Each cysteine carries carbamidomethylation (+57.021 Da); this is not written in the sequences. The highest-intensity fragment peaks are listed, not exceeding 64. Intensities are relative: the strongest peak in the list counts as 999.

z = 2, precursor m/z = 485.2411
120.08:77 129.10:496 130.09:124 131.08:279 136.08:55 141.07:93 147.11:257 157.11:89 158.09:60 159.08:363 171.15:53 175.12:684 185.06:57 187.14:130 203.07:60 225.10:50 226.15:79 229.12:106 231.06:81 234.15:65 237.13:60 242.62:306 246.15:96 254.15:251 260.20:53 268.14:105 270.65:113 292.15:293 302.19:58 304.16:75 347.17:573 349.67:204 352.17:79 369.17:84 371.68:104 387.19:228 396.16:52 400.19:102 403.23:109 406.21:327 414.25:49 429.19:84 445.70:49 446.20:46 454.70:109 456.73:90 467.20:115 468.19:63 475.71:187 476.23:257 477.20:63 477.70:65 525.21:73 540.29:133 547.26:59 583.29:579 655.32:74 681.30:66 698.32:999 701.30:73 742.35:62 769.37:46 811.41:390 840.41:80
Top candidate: GTLDVHGDR
Reliability: high, 99%
Other candidates: n/a
Elemental formula: C39H64N14O15
Calculated monoisotopic mass: 968.4676 Da
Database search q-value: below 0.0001
Organism: Dicentrarchus labrax
Measured neutral mass: 968.468 Da
Assignments:
175.12 → y1
347.17 → y3
242.62 → y4(2+)
583.29 → y5
292.15 → y5(2+)
698.32 → y6
349.67 → y6(2+)
811.41 → y7
406.21 → y7(2+)
456.73 → y8(2+)
159.08 → b2
387.19 → b4
157.11 → y1-H2O
158.09 → y1-NH3
467.20 → y4-NH3
681.30 → y6-NH3
141.07 → b2-H2O
254.15 → b3-H2O
369.17 → b4-H2O
131.08 → a2
229.12 → internal LD
237.13 → internal VH

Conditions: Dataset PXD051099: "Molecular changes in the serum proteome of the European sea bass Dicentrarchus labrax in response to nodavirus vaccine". Taxon: Dicentrarchus labrax. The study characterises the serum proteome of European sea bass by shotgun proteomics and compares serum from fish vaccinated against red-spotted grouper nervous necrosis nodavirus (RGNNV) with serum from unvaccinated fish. Recorded for this sample: material: blood serum. The protein sample was treated with trypsin for digestion. Spectra from Orbitrap Exploris 480.